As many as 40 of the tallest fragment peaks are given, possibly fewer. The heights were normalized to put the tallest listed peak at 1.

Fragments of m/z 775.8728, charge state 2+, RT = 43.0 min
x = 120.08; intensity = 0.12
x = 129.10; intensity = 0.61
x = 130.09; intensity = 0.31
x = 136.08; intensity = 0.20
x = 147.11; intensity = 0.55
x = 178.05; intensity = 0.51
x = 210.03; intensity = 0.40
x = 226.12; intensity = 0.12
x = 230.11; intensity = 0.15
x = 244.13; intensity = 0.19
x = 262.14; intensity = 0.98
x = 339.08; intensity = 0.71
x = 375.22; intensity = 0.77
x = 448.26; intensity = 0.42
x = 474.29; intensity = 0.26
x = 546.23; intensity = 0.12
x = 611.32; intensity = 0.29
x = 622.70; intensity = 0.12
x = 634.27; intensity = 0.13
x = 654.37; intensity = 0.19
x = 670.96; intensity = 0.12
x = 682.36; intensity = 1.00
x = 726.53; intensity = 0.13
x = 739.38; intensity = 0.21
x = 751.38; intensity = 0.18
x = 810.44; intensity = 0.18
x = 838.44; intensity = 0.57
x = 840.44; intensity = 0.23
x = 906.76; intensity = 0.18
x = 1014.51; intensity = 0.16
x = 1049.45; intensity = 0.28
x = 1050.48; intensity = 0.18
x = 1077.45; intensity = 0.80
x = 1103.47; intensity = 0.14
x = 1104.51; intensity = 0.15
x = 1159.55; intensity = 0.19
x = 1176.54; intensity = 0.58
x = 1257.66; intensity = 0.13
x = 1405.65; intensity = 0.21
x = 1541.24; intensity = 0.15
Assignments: 147.11 y(1), 262.14 y(2), 375.22 y(3), 474.29 y(4), 1077.45 b(8), 129.10 y(1)-H2O, 130.09 y(1)-NH3, 244.13 y(2)-H2O, 1405.65 y(11)-NH3, 1049.45 a(8), 136.08 imm(Y)
Candidates, best first: {"QKYDTDYYVLDK": "90%"}
PTMs: none
Calculated mass: 1549.7300 Da
Precursor error: +0.6 ppm
Intensity explained: 40%
From protein: Probable aspartate--tRNA ligase, cytoplasmic (FUG_LOCUS511900, A0A2H3HP75)
Species: Gibberella zeae
Precursor neutral mass: 1549.731 Da
Order not shown by the fragments: Q1-Y8

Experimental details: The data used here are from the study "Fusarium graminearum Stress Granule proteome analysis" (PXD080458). Sampled organism(s): Fusarium graminearum. The study characterises heat shock-induced stress granule-like structures in the wheat pathogen Fusarium graminearum, using purification followed by RNA-seq and proteomics. Proteins in the stress granule-enriched fraction were compared with whole-cell lysate under heat shock to find putative stress granule components, such as the mRNA export factor FgYra1. Stress granule-enriched fraction separated by SDS-PAGE; bands excised and trypsin digested; EASY-nLC-1000 with PepMap C18, 90 min gradient; Q Exactive, positive mode, data-dependent top-10 HCD. The sample: extract: stress granule-enriched fraction. Cleaved with trypsin. For these measurements the instrument was Q Exactive.